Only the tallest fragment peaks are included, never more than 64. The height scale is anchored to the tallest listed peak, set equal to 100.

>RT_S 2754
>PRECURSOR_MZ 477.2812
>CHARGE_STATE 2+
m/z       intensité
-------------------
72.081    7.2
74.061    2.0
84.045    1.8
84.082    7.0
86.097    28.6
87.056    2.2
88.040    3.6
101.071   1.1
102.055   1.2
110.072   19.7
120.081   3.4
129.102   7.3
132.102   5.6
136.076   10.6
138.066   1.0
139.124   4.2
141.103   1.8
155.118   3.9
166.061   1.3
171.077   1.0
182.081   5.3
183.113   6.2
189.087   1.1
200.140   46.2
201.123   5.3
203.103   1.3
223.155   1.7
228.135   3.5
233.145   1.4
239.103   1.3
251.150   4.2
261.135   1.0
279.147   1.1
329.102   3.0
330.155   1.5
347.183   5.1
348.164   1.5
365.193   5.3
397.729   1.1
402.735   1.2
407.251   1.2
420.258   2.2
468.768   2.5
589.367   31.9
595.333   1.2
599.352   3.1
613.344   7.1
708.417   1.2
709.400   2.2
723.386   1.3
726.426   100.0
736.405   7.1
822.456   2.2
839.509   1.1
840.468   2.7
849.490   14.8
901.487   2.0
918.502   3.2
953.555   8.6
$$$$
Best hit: NIHLRSTL [medium] or NIHLTRSL [very low]
Different peptides fit this precursor.
Peak assignments, assuming the first: 74.061 [immonium T]; 86.097 [immonium L/I]; 87.056 [a1]; 110.072 [immonium H]; 132.102 [y1]; 171.077 [ST-H2O internal]; 189.087 [ST internal]; 200.140 [a2]; 223.155 [IH-CO internal]; 228.135 [b2]; 251.150 [IH internal]; 347.183 [b3-H2O]; 348.164 [b3-NH3]; 365.193 [b3]; 407.251 [HLR internal]; 420.258 [y7^2+]; 468.768 [p-NH3^2+]; 589.367 [y5]; 708.417 [y6-H2O]; 709.400 [y6-NH3]; 726.426 [y6]; 822.456 [b7]; 839.509 [y7]; 953.555 [p]

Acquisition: Sample: Homo sapiens. Experimental condition: extract: MHC class I immunoprecipitated peptides. Was there a digestion step? No, the peptides were measured without protease treatment. Note that the instrument was orbitrap.